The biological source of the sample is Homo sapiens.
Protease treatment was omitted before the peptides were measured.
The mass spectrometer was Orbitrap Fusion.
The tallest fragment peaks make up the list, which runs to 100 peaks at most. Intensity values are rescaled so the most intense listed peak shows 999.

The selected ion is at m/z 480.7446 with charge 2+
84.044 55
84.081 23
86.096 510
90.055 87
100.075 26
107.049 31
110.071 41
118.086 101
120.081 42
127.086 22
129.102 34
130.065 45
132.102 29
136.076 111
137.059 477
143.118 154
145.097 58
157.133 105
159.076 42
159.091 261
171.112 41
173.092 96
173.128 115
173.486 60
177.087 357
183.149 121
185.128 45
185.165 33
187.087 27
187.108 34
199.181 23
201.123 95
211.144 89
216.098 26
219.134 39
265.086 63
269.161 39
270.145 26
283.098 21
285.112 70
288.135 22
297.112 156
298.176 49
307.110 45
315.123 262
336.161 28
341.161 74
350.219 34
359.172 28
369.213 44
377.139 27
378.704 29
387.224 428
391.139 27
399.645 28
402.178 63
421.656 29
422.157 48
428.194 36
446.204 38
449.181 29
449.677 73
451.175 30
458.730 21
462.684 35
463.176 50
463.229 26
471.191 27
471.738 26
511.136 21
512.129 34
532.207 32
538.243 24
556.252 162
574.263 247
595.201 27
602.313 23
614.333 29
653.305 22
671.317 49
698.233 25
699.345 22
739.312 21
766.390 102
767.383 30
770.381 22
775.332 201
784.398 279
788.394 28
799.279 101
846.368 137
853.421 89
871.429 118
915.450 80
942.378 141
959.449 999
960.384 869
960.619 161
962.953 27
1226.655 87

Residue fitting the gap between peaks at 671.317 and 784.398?
A residue mass of 113.084, that of leucine or isoleucine (L/I), matches the observed gap of 113.081.

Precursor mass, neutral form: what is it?
(m/z − 1.00728) × 2 = 959.475 Da.

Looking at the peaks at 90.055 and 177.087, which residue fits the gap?
Here the gap is 87.032, a match for serine (S) with its residue mass of 87.032.

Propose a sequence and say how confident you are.
1. ATWSQPLSA: firm

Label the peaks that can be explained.
86.10 (imm(L/I)); 387.22 (y4); 177.09 (y2); 784.40 (b7); 159.09 (imm(W)); 574.26 (b5); 556.25 (b5-H2O); 871.43 (b8); 766.39 (b7-H2O); 173.09 (b2); 853.42 (b8-H2O); 90.06 (y1); 341.16 (b3-H2O); 402.18 (internal-WSQ); 145.10 (a2); 84.04 (imm(Q-NH3)); 298.18 (internal-PLS); 671.32 (b6); 369.21 (y4-H2O); 159.08 (y2-H2O); 446.20 (b4); 428.19 (b4-H2O); 359.17 (b3); 788.39 (y7); 471.74 (precursor-H2O 2+); 602.31 (y6); 653.31 (b6-H2O); 770.38 (y7-H2O)

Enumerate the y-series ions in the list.
y1, y2, y4, y6 and y7.

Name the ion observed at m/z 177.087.
The peak at m/z 177.087 comes from y2, that is, the last 2 residues (SA), charge 1+.

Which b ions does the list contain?
b2, b3, b4, b5, b6, b7 and b8.

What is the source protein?
DDB1- and CUL4-associated factor 1 (DCAF1, Q9Y4B6), residues 1154 to 1162.